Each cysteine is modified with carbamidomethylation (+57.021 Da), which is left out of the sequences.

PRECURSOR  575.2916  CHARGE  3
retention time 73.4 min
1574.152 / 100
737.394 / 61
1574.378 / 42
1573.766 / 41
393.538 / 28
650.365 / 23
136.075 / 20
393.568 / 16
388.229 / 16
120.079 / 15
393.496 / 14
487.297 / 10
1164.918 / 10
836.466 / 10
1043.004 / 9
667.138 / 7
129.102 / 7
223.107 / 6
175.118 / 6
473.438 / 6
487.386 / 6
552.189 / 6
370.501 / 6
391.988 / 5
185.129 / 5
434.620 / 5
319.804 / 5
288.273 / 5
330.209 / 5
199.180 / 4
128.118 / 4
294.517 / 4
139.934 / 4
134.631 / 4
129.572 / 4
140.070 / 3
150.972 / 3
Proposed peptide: ETGQVEMLVSYVVNR [fairly high]
Modifications: none | Molecular formula: C74H122N20O25S | Calculated mass: 1722.8611 Da | Mass error: -4.7 ppm | Matched intensity: 28% | Bonds covered: 6 of 14
Annotated peaks:
mz,ion
136.075,Y immonium
175.118,y1
388.229,y3
487.297,y4
650.365,y5
737.394,y6
836.466,y7

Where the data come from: Origin (species): Schistosoma mansoni. Conditions of this sample: material: esophageal fragment of adult worm; time: adult, 45 days after mouse infection. The proteins were cleaved with trypsin. Note that the instrument was Q Exactive HF.